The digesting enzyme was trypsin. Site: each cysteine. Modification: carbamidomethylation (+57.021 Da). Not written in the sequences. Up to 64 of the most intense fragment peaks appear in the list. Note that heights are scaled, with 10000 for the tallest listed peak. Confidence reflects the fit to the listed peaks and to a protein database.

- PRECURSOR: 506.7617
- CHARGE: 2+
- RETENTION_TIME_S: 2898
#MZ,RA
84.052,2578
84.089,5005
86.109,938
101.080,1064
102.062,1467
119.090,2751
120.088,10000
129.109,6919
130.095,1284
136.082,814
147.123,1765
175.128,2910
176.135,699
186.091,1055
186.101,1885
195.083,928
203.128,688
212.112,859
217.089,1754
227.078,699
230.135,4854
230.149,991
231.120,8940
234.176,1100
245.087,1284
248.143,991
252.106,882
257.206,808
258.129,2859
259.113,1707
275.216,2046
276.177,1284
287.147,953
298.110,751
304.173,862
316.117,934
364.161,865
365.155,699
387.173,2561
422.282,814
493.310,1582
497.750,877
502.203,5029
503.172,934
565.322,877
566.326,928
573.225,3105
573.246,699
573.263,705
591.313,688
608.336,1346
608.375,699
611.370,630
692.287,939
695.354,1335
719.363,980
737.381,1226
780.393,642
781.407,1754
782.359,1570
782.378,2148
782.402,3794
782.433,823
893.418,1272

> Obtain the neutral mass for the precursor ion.
In daltons, 1011.509, from (m/z − 1.00728) × 2.

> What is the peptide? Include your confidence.
QFEDAFKK
Match confidence: 0.95
Next best: none

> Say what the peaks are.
[(248.143, "a(2)"), (258.129, "b(2)-18"), (259.113, "b(2)-17"), (387.173, "b(3)-18"), (422.282, "y(3)"), (493.310, "y(4)"), (497.750, "p-18(2+)"), (503.172, "b(4)-17"), (573.225, "b(5)-18"), (591.313, "y(5)-17"), (608.336, "y(5)"), (719.363, "y(6)-18"), (737.381, "y(6)")]